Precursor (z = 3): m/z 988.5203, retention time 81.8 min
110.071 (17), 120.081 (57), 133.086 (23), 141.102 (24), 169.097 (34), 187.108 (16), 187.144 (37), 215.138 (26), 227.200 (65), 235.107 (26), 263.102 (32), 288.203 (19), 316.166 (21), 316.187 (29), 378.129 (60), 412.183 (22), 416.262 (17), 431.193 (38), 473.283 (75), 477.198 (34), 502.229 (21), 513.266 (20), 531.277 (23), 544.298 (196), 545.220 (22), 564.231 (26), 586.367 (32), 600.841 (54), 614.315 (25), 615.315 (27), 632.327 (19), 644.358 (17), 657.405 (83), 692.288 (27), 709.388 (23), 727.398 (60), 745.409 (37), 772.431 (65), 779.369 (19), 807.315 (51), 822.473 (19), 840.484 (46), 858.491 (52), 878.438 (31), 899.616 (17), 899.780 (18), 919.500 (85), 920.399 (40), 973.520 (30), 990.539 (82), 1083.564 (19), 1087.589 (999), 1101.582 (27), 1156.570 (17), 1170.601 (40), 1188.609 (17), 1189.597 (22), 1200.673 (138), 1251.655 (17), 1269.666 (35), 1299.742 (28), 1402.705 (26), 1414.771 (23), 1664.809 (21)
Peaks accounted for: F immonium (120.081); int(PA-CO) (141.102); int(PA) (169.097); int(SV) (187.108); a2 (187.144); b2 (215.138); int(DF-CO) (235.107); int(DF) (263.102); y2 (288.203); int(PAF) (316.166); b3 (316.187); int(DFD) (378.129); y3 (416.262); int(PAFD) (431.193); y4 (473.283); int(VDFD) (477.198); int(PAFDA) (502.229); b5-H2O (513.266); b5 (531.277); y10++ (544.298); y5 (586.367); y11++ (600.841); b6-H2O (614.315); int(PAFDAL) (615.315); b6 (632.327); y6 (657.405); b7-H2O (727.398); b7 (745.409); y7 (772.431); b8-H2O (840.484); b8 (858.491); y8 (919.500); b9 (973.520); y9 (990.539); b10-H2O (1083.564); y10 (1087.589); b10 (1101.582); b11-H2O (1170.601); b11 (1188.609); y11 (1200.673); b12-H2O (1269.666); y12 (1299.742); b13 (1402.705); y13 (1414.771); b15 (1664.809)
Sequences that fit: {"TLTSQTLLDQSVDFDVLPAFDALGQLR": "99%"}
Modifications: none; Elemental formula: C132H211N33O44; Theoretical neutral mass: 2962.5288 Da; Explained intensity: 85%; Backbone bonds with an ion: 22 of 26; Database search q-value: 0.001; From protein: 2'-5'-oligoadenylate synthase 3 (Oas3, Q8VI93); Protein positions: 925-951

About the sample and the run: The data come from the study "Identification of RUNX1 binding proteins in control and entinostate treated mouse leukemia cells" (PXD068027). Taxonomy: Mus musculus. Conditions of this sample: strain: CM+ leukemia cells (Cbfb+/56M, Mx1-Cre+), mixed C57BL/6;129S background; material: leukemia cells, nuclear lysate; health: acute myeloid leukemia; treatment: vehicle (DMSO); time: 24 h; extract: anti-RUNX1 immunoprecipitation. The protease used was trypsin. Fragmentation by HCD; spectra measured on Orbitrap Fusion Lumos.